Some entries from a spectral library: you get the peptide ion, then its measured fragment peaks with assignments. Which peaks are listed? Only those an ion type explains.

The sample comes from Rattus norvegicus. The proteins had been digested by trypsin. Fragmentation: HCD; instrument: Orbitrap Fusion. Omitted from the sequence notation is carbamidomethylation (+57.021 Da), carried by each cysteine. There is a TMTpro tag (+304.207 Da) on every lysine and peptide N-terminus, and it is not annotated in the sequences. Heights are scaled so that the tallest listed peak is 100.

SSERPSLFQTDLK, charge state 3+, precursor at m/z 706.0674
ion at 120.081, 26 "imm F"
ion at 305.214, 43 "intact tag"
ion at 382.714, 18 "b4^2+"
ion at 392.246, 18 "b1"
ion at 451.319, 89 "y1"
ion at 564.403, 85 "y2"
ion at 608.320, 20 "b3"
ion at 668.862, 13 "b9^2+"
ion at 679.430, 22 "y3"
ion at 700.062, 12 "p-18^3+"
ion at 719.386, 9 "b10^2+"
ion at 747.394, 40 "b4-17"
ion at 764.421, 12 "b4"
ion at 776.899, 100 "b11^2+"
ion at 780.477, 23 "y4"
ion at 833.441, 12 "b12^2+"
ion at 908.536, 10 "y5"
ion at 931.479, 16 "b6-17"
ion at 1044.563, 12 "b7-17"
ion at 1055.604, 9 "y6"
ion at 1552.789, 41 "b11"
Probability correct: 99%

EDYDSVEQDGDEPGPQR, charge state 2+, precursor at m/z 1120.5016
ion at 175.119, 17 "y1"
ion at 226.118, 11 "PQ internal"
ion at 305.214, 10 "intact tag"
ion at 380.193, 11 "PGPQ internal"
ion at 383.204, 15 "y3-17"
ion at 406.263, 8 "a1"
ion at 434.257, 17 "b1"
ion at 457.250, 7 "y4"
ion at 537.278, 30 "y5-17"
ion at 549.284, 42 "b2"
ion at 554.304, 100 "y5"
ion at 665.337, 16 "y6-18"
ion at 683.347, 68 "y6"
ion at 712.347, 10 "b3"
ion at 827.374, 27 "b4"
ion at 855.394, 47 "y8"
ion at 896.397, 9 "b5-18"
ion at 914.404, 10 "b5"
ion at 1098.483, 7 "y10"
ion at 1142.518, 14 "b7"
ion at 1413.623, 14 "y13"
Probability correct: 99%

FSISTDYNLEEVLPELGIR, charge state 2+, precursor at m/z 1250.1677
ion at 136.076, 11 "imm Y"
ion at 158.092, 9 "y1-17"
ion at 175.119, 43 "y1"
ion at 199.108, 7 "PE-28 internal"
ion at 227.102, 22 "PE internal"
ion at 228.134, 6 "NL internal"
ion at 271.176, 9 "y2-17"
ion at 305.214, 52 "intact tag"
ion at 328.198, 7 "y3-17"
ion at 340.186, 15 "LPE internal"
ion at 345.224, 15 "y3"
ion at 397.208, 15 "PELG internal"
ion at 424.288, 48 "a1"
ion at 441.282, 13 "y4-17"
ion at 452.282, 100 "b1"
ion at 458.308, 62 "y4"
ion at 510.291, 13 "PELGI internal"
ion at 511.319, 13 "a2"
ion at 521.304, 17 "b2-18"
ion at 539.314, 92 "b2"
ion at 587.350, 8 "y5"
ion at 624.403, 30 "a3"
ion at 634.387, 16 "b3-18"
ion at 652.398, 45 "b3"
ion at 667.376, 19 "y6-17"
ion at 684.403, 92 "y6"
ion at 739.430, 27 "b4"
ion at 797.487, 29 "y7"
ion at 822.467, 6 "b5-18"
ion at 840.478, 8 "b5"
ion at 896.555, 33 "y8"
ion at 955.504, 53 "b6"
ion at 1025.597, 23 "y9"
ion at 1026.599, 26 "y9 isotope"
ion at 1118.567, 10 "b7"
ion at 1154.641, 15 "y10"
ion at 1232.610, 14 "b8"
ion at 1241.662, 14 "p-17^2+"
ion at 1267.722, 12 "y11"
ion at 1268.726, 12 "y11 isotope"
ion at 1345.695, 8 "b9"
ion at 1381.764, 11 "y12"
ion at 1544.830, 26 "y13"
ion at 1545.831, 47 "y13 isotope"
ion at 1847.936, 9 "y16"
Probability correct: 99%